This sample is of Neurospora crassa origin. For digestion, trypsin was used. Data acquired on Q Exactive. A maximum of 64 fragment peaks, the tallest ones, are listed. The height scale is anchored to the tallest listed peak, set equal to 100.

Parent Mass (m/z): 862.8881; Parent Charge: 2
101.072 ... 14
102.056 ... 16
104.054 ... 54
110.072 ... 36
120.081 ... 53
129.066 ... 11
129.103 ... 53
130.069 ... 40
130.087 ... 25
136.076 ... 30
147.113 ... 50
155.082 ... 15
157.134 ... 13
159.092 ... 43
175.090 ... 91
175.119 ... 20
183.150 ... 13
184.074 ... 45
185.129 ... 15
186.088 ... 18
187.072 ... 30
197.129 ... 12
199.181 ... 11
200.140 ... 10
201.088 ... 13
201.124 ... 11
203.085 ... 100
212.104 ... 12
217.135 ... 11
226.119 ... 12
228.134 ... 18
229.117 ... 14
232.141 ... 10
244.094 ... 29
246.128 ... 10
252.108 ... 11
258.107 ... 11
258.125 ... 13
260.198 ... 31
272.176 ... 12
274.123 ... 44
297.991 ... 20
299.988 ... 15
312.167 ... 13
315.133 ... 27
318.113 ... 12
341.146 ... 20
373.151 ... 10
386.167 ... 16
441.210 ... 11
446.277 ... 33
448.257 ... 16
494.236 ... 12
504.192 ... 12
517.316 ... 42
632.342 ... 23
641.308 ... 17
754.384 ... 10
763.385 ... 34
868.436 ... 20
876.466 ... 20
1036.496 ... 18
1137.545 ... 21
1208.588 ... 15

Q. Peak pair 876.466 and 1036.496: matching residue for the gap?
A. The gap equals 160.030 and corresponds to cysteine (C) with carbamidomethylation, which has a residue mass of 160.031.

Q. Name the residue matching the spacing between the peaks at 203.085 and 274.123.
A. Observed 71.038, residue mass 71.037, matched to alanine (A).

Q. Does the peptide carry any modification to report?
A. Modified: yes (carbamidomethylation on C9).

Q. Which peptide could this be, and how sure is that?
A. MAAGGEATC[Carbamidomethyl]IMDAWIK (confidence 0.90)

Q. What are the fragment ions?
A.
101.07: int(AG-CO)
102.06: imm E
104.05: imm M
129.07: int(AG)
129.10: y1-H2O
130.09: y1-NH3
147.11: y1
159.09: imm W
175.09: a2
186.09: int(AGG)
187.07: int(GE)
201.09: int(EA)
203.09: b2
244.09: int(GGE)
246.13: a3
258.11: int(GEA)
258.13: int(AW)
260.20: y2
274.12: b3
315.13: int(AGGE)
318.11: int(MDA)
373.15: int(DAW)
446.28: y3
504.19: int(MDAW)
517.32: y4
632.34: y5
763.39: y6
876.47: y7
1036.50: y8
1137.55: y9
1208.59: y10

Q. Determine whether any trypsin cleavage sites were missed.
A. Zero.